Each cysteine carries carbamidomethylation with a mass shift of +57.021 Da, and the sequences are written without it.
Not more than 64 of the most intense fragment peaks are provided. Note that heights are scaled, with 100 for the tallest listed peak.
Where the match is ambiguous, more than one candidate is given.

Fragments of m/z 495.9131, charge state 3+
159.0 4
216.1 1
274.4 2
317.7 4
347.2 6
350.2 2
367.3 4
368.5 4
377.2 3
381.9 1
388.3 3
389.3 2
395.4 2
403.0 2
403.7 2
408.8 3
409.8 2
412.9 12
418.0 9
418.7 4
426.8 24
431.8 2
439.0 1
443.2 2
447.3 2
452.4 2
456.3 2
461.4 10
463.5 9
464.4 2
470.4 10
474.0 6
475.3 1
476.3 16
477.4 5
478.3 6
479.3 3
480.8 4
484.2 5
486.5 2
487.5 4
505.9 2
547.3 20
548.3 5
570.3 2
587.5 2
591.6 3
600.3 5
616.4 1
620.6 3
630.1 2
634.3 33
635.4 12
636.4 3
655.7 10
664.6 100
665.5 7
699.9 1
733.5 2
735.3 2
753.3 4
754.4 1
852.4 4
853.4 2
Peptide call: SAGAQHSNVSAETAR
ID confidence: very strong
PTMs: none
Chemical formula: C58H96N22O24
Calculated monoisotopic mass: 1484.6968 Da
Observed mass: 1484.717 Da
Residues whose order the peaks leave open: S1-A2, G3-A4, Q5-N8, T13-R15
Explained peaks:
- y3, 347.2
- y4, 476.3
- y5, 547.3
- y6, 634.3
- y6(2+), 317.7
- y7, 733.5
- y7(2+), 367.3
- y11(2+), 600.3
- y13(2+), 664.6
- b2, 159.0
- b8, 753.3
- b8(2+), 377.2
- b9, 852.4
- b9(2+), 426.8
- b10(2+), 470.4
- b12(2+), 570.3
- b9-H2O(2+), 418.0
- b10-H2O(2+), 461.4
- y4 13C, 477.4
- y5 13C, 548.3
- y6 13C, 635.4
- b8 13C, 754.4
- b9 13C, 853.4

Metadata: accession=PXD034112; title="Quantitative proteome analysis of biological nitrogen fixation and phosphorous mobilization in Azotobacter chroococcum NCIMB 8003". Conditions of this sample: organism: Azotobacter chroococcum; strain: NCIMB 8003; material: cells. Protease: trypsin. Note that the data were acquired on Orbitrap Fusion with CID fragmentation. MS2 resolution: low (0.5 m/z tolerance).